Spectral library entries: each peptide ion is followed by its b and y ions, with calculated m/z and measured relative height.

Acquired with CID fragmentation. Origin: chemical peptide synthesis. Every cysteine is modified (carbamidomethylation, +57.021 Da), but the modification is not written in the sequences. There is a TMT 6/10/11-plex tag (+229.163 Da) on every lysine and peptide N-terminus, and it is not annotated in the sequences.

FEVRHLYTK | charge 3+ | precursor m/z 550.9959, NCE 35
239.165 31 y2++
376.276 204 y1
377.239 102 b1
381.229 306 b4++
445.768 194 y5++
449.758 71 b5++
477.323 255 y2
506.281 856 b2
523.819 92 y6++
573.353 999 y7++
587.832 51 b7++
605.350 92 b3
638.356 184 b8++
640.387 489 y3
753.471 194 y4
761.451 143 b4
890.530 224 y5
898.510 10 b5

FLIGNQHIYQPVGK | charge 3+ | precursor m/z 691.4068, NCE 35
315.213 20 y4++
376.276 50 y1
377.239 20 b1
433.297 100 y2
490.323 30 b2
520.298 869 b7++
532.366 60 y3
576.840 509 b8++
585.845 30 y8++
603.407 50 b3
629.418 979 y4
649.875 30 y9++
658.372 529 b9++
660.428 40 b4
722.401 999 b10++
735.407 20 y11++
757.477 100 y5
770.927 30 b11++
774.471 40 b5
791.949 30 y12++
820.462 70 b12++
848.972 40 b13++
902.530 220 b6
920.540 450 y6
1033.624 60 y7
1039.589 50 b7
1152.673 20 b8

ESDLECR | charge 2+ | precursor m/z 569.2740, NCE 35
175.119 60 y1
335.150 889 y2
359.213 100 b1
446.245 60 b2
464.192 40 y3
577.276 619 y4
674.356 210 b4
692.303 30 y5
779.335 130 y6
803.398 999 b5
963.429 120 b6

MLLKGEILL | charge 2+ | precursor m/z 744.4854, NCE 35
361.211 70 b1
472.822 120 b4++
474.295 70 b2
501.333 50 b5++
544.334 10 y5
565.854 999 b6++
587.379 60 b3
622.396 699 b7++
678.938 809 b8++
901.592 80 y6
944.637 20 b4
1014.676 70 y7
1127.760 70 y8
1130.701 20 b6
1243.785 10 b7

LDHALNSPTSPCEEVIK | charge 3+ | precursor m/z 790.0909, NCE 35
333.692 125 b4++
343.254 125 b1
359.239 83 y4++
376.276 874 y1
447.256 166 b6++
458.281 83 b2
489.360 999 y2
490.772 166 b7++
552.302 916 y7++
588.428 416 y3
589.822 83 b9++
595.340 250 b3
633.338 916 b10++
646.342 83 y9++
666.377 125 b4
694.868 874 y10++
717.471 458 y4
738.384 416 y11++
761.880 416 b12++
779.461 125 b5
826.401 333 b13++
846.513 208 y5
851.948 42 y13++
890.922 666 b14++
893.504 333 b6
940.456 958 b15++
980.536 250 b7
996.999 500 b16++
1006.544 208 y6
1013.509 166 y16++
1103.597 916 y7
1178.637 83 b9
1190.629 166 y8
1265.669 250 b10
1388.729 83 y10

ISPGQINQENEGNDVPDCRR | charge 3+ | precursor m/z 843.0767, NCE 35
246.129 200 y3++
303.642 40 y4++
343.254 140 b1
352.169 170 y5++
401.703 999 y6++
430.286 150 b2
459.217 30 y7++
491.251 200 y3
527.339 10 b3
544.749 170 y9++
584.361 70 b4
606.278 20 y4
609.270 30 y10++
666.292 200 y11++
703.330 60 y5
712.419 330 b5
730.813 50 y12++
794.842 60 y13++
802.399 90 y6
825.503 320 b6
908.406 20 y15++
917.426 20 y7
939.546 130 b7
972.435 10 y16++
1000.946 80 y17++
1031.469 10 y8
1049.472 300 y18++
1067.605 70 b8
1088.490 20 y9
1092.988 430 y19++
1177.056 120 b19++
1196.647 150 b9
1310.690 40 b10
1439.733 130 b11
1496.754 20 b12
1610.797 10 b13
1725.824 300 b14
1824.893 30 b15